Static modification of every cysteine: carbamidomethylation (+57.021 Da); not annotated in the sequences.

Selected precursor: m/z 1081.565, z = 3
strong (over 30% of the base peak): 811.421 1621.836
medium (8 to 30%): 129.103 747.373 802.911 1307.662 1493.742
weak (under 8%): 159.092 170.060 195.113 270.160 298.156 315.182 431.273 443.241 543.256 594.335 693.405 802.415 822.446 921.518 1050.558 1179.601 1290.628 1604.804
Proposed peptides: not identified

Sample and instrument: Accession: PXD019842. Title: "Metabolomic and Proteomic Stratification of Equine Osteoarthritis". Derived from Equus caballus. Recorded for this sample: material: synovial fluid; extract: ProteoMiner depleted. Proteins were digested with trypsin. For these measurements the instrument was Q Exactive.